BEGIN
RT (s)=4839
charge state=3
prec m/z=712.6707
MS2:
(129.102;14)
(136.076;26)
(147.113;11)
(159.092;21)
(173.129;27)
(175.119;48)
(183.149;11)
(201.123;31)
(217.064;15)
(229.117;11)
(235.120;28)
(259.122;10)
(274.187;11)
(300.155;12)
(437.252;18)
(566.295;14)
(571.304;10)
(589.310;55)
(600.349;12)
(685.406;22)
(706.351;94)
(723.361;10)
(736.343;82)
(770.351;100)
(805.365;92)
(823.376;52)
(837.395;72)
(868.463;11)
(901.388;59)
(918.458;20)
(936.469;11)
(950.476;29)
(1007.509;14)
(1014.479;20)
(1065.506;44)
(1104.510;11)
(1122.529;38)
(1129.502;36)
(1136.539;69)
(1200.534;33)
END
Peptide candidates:
1. HPSGPLM[+15.9949]SIADLMGM[+15.9949]EYVR 0.99
PTMs: oxidation on M7 and oxidation on M15
Molecular formula: C91H146N24O29S3
Monoisotopic mass: 2134.9850 Da
Mass error: +2.5 ppm
Cleavages seen: 13 of 18
Protein's organism: Candidatus Methylomirabilis
Precursor neutral mass: 2134.990 Da
Stretches of unproven order: H1-P2, S3-L6, G14-M15
Peaks accounted for: 175.12 -> y(1) +R, 274.19 -> y(2) +V, 437.25 -> y(3) +Y, 566.30 -> y(4) +E, 770.35 -> y(6) +GM[+15.9949], 901.39 -> y(7) +M, 1014.48 -> y(8) +L, 1129.50 -> y(9) +D, 1200.53 -> y(10) +A, 235.12 -> b(2) +HP, 589.31 -> b(6), 736.34 -> b(7) +M[+15.9949], 823.38 -> b(8) +S, 936.47 -> b(9) +I, 1007.51 -> b(10) +A, 1122.53 -> b(11) +D, 706.35 -> y(6)-CH4SO, 837.40 -> y(7)-CH4SO, 950.48 -> y(8)-CH4SO, 1065.51 -> y(9)-CH4SO, 1136.54 -> y(10)-CH4SO, 571.30 -> b(6)-H2O, 805.37 -> b(8)-H2O, 918.46 -> b(9)-H2O, 1104.51 -> b(11)-H2O, 173.13 -> int. SI-CO, 201.12 -> int. SI, 229.12 -> int. DL, 300.16 -> int. IAD, 136.08 -> imm Y

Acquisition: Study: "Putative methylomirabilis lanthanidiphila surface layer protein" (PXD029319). Sample origin: Candidatus Methylomirabilis lanthanidiphila. Sample conditions: material: enriched S-layer patches from bioreactor enrichment culture; medium: nitrite mineral medium with methane; extract: S-layer enrichment (SDS boiling, ultracentrifugation). Cleaved with trypsin. What were the spectra measured on? Q Exactive.